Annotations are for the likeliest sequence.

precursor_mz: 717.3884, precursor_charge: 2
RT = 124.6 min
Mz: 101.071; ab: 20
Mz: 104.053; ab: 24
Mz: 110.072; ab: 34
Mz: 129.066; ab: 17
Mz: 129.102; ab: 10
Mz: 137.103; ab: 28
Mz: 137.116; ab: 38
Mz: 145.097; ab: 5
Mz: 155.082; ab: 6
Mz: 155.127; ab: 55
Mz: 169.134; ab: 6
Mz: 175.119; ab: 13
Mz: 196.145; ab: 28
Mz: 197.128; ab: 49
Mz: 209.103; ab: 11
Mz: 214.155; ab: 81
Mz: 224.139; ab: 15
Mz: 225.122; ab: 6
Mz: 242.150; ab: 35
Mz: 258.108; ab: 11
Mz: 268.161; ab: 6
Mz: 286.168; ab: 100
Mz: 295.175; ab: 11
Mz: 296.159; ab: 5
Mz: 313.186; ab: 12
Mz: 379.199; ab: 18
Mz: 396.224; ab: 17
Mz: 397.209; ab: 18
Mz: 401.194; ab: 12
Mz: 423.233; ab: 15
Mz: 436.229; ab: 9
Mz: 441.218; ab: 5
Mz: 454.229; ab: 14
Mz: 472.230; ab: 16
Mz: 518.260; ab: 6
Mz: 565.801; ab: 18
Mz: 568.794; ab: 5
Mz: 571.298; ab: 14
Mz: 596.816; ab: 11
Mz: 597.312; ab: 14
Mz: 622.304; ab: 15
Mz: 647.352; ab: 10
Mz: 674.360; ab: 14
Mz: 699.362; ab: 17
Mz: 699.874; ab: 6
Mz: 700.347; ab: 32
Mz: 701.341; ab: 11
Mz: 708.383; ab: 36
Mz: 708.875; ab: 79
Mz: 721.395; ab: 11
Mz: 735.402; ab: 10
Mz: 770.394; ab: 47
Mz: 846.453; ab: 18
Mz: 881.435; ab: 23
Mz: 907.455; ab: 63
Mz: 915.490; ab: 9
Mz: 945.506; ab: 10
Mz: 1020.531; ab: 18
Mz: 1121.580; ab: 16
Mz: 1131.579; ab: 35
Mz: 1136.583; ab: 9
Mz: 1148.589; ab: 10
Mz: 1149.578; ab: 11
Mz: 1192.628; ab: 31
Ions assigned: 721.40 y6+; 907.46 y8+ +AD; 454.23 y8++; 1020.53 y9+ +I; 1121.58 y10+ +T; 1192.63 y11+ +A; 596.82 y11++; 242.15 b2+ +QL; 313.19 b3+ +A; 770.39 b8+; 129.10 y1-H2O+; 647.35 y5-NH3+; 224.14 b2-H2O+; 225.12 b2-NH3+; 295.18 b3-H2O+; 296.16 b3-NH3+; 396.22 b4-H2O+; 397.21 b4-NH3+; 101.07 a1+; 214.16 a2+; 708.38 prec-H2O++; 708.88 prec-NH3++; 518.26 int LKEM(ox); 104.05 immonium M; 597.31 y11++ 13C
Rank 1: QLATIADGLKEM(ox)K
Confidence: 99%
Mods: oxidation on M12
Molecular formula: C61H108N16O21S
Calculated monoisotopic mass: 1432.7596 Da
Precursor mass error: +1.9 ppm
Order taken from the database: Q1-L2, A6-D7, L9-K13

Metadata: Source organism: Homo sapiens. Sample conditions: material: formalin-fixed paraffin-embedded tumor tissue; clinical group: diffuse large B-cell lymphoma; mixed: patient tumor and super-SILAC cell line standard; extract: tryptic peptides, strong anion exchange fractionation. Fragmentation was done with HCD.